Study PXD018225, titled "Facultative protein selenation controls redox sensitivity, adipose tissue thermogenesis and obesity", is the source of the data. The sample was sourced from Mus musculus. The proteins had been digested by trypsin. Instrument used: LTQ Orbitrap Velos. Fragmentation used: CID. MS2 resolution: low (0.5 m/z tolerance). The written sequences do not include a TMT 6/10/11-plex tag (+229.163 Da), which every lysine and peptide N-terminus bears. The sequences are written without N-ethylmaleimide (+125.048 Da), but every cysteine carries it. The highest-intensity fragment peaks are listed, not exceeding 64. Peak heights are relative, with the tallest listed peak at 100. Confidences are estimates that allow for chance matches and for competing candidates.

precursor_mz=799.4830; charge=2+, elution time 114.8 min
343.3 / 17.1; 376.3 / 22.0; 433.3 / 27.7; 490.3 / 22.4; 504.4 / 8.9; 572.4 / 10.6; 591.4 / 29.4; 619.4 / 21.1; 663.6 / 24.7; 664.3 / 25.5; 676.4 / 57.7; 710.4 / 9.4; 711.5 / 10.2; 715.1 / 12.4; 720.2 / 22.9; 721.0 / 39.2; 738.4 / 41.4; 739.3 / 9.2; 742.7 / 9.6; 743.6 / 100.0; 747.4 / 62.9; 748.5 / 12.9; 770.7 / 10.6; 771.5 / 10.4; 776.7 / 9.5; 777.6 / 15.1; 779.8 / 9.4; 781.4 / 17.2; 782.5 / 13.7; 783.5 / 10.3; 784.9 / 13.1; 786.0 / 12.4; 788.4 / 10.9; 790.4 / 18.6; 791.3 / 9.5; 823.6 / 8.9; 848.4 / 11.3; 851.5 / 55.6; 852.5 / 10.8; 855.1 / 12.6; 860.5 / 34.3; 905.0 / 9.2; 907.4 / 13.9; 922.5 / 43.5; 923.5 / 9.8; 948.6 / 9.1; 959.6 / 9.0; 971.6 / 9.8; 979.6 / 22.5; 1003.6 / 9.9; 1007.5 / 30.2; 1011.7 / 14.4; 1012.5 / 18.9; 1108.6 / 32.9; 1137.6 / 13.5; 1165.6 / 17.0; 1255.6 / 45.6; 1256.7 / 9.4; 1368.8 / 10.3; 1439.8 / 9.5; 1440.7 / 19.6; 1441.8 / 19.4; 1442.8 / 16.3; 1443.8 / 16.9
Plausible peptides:
1. LFTFIAGWGK: 0.99
Theoretical neutral mass: 1596.9434 Da
Mass error: +5.0 ppm
Matched intensity: 53%
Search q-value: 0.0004
From protein: Aquaporin-7 (Aqp7, O54794)
Location: 220-229
Species: Mus musculus
Precursor neutral mass: 1596.951 Da
Order not shown by the fragments: none
Peak annotations:
- 343.3: b1+
- 376.3: y1+
- 433.3: y2+
- 490.3: b2+
- 504.4: y7++
- 591.4: b3+
- 619.4: y3+
- 676.4: y4+
- 710.4: a4+
- 738.4: b4+
- 739.3: b4+ 13C
- 747.4: y5+
- 748.5: y5+ 13C
- 790.4: precursor-H2O++
- 851.5: b5+
- 852.5: b5+ 13C
- 860.5: y6+
- 922.5: b6+
- 923.5: b6+ 13C
- 979.6: b7+
- 1007.5: y7+
- 1108.6: y8+
- 1137.6: a8+
- 1165.6: b8+
- 1255.6: y9+
- 1256.7: y9+ 13C